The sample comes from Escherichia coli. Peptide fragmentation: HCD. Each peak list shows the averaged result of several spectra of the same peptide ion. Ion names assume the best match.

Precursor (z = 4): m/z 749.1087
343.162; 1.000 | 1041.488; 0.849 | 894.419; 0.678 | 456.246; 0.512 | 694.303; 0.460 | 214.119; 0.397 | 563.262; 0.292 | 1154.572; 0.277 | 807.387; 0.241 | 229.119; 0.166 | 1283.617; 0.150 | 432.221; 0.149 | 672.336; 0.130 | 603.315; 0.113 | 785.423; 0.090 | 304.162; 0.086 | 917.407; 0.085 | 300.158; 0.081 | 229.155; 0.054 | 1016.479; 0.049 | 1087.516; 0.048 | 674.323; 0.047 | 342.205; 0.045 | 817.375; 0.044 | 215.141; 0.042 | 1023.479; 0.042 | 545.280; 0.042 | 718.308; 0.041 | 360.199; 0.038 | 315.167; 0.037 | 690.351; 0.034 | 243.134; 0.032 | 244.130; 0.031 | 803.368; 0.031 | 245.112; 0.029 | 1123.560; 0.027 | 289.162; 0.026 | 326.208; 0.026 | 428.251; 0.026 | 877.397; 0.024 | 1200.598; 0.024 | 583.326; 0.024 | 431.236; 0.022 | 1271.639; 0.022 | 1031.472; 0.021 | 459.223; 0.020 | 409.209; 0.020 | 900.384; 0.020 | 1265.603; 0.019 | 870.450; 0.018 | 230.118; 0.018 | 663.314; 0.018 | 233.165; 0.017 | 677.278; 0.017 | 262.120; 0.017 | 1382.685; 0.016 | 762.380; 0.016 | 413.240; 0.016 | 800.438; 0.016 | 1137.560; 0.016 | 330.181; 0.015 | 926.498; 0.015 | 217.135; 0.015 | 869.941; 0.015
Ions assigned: y3 289.162, y4 360.199, y5 431.236, y6 545.280, y7 674.323, y8 803.368, y9 917.407, y10 1016.479, y11 1087.516, y12 1200.598, y13 1271.639, b7 718.308, b8 817.375, b10 1031.472, y9-NH3 900.384, internal VNE 343.162
Peptide call: TTTDPMAVVDWINMFALAVNEENAAGGR
ID confidence: 0.99
Modifications: none | Molecular formula: C129H201N35O43S2 | Theoretical neutral mass: 2992.4059 Da | Matched intensity: 22% | From protein: L-serine dehydratase 2 (sdaB, P30744) | Location: 253-280